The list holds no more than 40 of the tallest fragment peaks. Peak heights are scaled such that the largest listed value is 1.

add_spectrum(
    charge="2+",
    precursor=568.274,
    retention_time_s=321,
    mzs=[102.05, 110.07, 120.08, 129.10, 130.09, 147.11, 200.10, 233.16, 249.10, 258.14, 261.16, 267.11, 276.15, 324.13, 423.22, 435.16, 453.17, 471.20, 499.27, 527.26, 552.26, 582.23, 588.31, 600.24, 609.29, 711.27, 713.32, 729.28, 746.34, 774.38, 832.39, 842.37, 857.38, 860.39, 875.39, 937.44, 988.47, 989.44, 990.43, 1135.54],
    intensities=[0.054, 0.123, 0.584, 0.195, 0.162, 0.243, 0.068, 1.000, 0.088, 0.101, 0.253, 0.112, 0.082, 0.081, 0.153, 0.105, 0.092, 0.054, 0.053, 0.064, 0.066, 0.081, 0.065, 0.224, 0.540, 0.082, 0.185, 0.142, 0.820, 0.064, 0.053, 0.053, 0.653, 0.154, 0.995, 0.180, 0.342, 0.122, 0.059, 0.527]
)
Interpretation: FIEHGEFEK, 0.99
Elemental formula: C53H74N12O16
Calculated mass: 1134.5346 Da
Matched intensity: 86%
Bond coverage: 8 of 8
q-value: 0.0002
Peak assignments: {"imm(E)": 102.05, "imm(H)": 110.07, "imm(F)": 120.08, "y1-H2O": 129.10, "y1-NH3": 130.09, "y1": 147.11, "a2": 233.16, "int(EH-H2O)": 249.10, "y2-H2O": 258.14, "b2": 261.16, "int(EH)": 267.11, "y2": 276.15, "int(EHG)": 324.13, "y3": 423.22, "int(EHGE)": 453.17, "int(HGEF)": 471.20, "a4": 499.27, "b4": 527.26, "y4": 552.26, "y5": 609.29, "b6": 713.32, "y6": 746.34, "a7": 832.39, "y7-H2O": 857.38, "b7": 860.39, "y7": 875.39, "y8": 988.47, "precursor": 1135.54}

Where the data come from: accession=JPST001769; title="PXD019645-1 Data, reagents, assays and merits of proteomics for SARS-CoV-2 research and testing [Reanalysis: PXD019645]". Proteolytic enzyme: trypsin. Instrument = Orbitrap Fusion Lumos.